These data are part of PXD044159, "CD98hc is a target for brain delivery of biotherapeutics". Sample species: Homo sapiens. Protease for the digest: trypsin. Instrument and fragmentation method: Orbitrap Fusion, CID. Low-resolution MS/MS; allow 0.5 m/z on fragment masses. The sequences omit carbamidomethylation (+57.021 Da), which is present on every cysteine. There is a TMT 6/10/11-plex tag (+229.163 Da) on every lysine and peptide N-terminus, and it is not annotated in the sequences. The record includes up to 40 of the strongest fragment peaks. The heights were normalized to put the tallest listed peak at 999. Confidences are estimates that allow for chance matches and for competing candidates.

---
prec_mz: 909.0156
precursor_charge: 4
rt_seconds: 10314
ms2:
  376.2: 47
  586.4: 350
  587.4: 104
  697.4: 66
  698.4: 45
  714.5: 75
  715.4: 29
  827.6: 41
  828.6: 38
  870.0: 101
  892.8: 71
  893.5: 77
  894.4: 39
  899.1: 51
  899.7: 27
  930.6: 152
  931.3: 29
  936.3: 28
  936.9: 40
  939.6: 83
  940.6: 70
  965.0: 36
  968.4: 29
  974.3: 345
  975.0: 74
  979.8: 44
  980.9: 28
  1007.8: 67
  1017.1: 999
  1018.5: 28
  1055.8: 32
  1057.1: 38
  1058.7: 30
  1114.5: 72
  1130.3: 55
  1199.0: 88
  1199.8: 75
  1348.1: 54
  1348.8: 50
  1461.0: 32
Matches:
  LNIQLQPEQLDCGAAHLQHPLSILQPLK	fairly high
Mods: only the fixed ones
Elemental formula: C157[13C]8H272N42[15N]2O45S
Calculated monoisotopic mass: 3632.0278 Da
Precursor error: +1.5 ppm
Intensity explained: 41%
Bond coverage: 8 of 27
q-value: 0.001
Protein match: Plexin-D1 (PLXND1, Q9Y4D7)
Location: 434-461
Species: Homo sapiens
Precursor neutral mass: 3632.033 Da
Order not shown by the fragments: L1-Q6, P7-G13, A14-Q18, P20-I23, P26-L27
Ions assigned: 376.2 y1, 586.4 y3, 587.4 y3 isotope, 697.4 y4-NH3, 714.5 y4, 715.4 y4 isotope, 827.6 y5, 870.0 b13^2, 930.6 b23-NH3^3 or b23-H2O^3, 939.6 b6, 974.3 b24^3, 1130.3 b18^2, 1199.0 b19^2